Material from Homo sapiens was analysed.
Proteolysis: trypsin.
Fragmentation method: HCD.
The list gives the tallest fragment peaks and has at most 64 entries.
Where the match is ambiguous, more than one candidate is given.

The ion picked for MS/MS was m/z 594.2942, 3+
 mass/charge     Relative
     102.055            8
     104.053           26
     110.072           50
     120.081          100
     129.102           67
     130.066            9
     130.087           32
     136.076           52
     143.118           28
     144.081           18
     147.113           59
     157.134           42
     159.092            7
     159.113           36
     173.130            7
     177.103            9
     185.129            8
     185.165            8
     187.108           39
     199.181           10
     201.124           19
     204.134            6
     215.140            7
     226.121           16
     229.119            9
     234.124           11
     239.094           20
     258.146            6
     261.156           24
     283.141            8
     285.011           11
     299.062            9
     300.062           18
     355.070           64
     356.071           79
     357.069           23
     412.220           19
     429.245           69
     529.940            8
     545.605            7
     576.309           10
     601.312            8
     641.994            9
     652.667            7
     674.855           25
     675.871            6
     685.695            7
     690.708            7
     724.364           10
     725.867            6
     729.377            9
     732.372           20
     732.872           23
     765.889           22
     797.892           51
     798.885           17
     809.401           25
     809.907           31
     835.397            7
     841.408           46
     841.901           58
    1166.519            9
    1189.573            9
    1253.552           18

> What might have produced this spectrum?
{"VSMDNRLM(+15.99)ELFPANK": "99%"}

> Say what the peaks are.
147.113 y1, 261.156 y2, 429.245 y4, 576.309 y5, 674.855 y11²⁺, 732.372 y12²⁺, 797.892 y13²⁺, 841.408 y14²⁺, 187.108 b2, 129.102 y1-H2O, 130.087 y1-NH3, 412.220 y4-NH3, 765.889 y13-CH4SO²⁺, 159.113 a2, 283.141 int. PAN, 102.055 E immonium, 104.053 M immonium, 120.081 F immonium, 732.872 y12²⁺ 13C

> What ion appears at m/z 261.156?
The peak at m/z 261.156 is y2: the last 2 residues (NK), charge 1+.

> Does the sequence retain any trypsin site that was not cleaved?
Yes: after R6 (1 in all).

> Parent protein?
eIF5-mimic protein 2 (BZW1, Q7L1Q6), residues 209 to 223.

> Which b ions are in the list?
b2.